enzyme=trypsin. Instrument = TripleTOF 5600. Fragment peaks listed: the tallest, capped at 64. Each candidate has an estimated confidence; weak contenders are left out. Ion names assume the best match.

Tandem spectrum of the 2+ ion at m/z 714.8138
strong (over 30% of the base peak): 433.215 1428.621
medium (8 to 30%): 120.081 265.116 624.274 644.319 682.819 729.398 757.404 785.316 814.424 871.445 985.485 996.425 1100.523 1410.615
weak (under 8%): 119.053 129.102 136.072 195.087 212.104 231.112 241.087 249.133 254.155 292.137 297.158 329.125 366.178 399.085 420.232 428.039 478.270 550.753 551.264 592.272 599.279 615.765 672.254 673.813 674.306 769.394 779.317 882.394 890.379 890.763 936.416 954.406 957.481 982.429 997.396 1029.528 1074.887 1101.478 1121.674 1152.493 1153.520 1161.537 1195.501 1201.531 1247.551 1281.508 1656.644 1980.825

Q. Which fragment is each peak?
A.
mz,ion
120.081,immonium F
433.215,b3
550.753,b10(2+)
615.765,b11-NH3(2+)
624.274,b11(2+)
644.319,b5
682.819,precursor-CH4SO(2+)
757.404,b6
785.316,y7
814.424,b7
871.445,b8
985.485,b9
996.425,y9
1100.523,b10
1152.493,y10
1247.551,b11
1428.621,precursor

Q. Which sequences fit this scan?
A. FERPNLGGNDM(ox)Y [0.99]